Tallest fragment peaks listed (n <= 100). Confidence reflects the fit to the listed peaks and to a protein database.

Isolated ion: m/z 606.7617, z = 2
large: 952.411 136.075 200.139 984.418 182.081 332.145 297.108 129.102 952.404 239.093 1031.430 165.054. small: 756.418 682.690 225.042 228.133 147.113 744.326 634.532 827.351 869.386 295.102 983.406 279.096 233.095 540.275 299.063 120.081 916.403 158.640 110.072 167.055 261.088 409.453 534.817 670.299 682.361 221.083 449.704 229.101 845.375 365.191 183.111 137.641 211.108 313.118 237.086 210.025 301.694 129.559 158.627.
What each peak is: 182.08 y1 +Y, 297.11 y2 +D, 365.19 b4, 744.33 b7 +TDY, 845.38 b8 +T, 916.40 b9 +A, 1031.43 b10 +D, 279.10 y2-H2O, 827.35 b8-H2O, 449.70 b9-H2O^2, 110.07 Imm-H, 136.08 Imm-Y
Peptide: GLHGTDYTADY (high)
Modified residues: none | Chemical formula: C53H73N13O20 | Calculated mass: 1211.5095 Da | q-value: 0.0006 | Protein: Importin-13 (IPO13, O94829) | Taxon: Homo sapiens | Measured neutral mass: 1211.509 Da

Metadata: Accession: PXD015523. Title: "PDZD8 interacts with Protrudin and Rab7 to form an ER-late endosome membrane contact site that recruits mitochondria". In terms of species, the sample is from Homo sapiens. Sample conditions: strain: HCT116; material: cells; treatment: DSP crosslinking; extract: immunoprecipitation, on-bead tryptic digest. Proteins were cut into peptides with trypsin. Note that the instrument was Q Exactive Plus. Note that fragments of known charge are reported as if singly charged.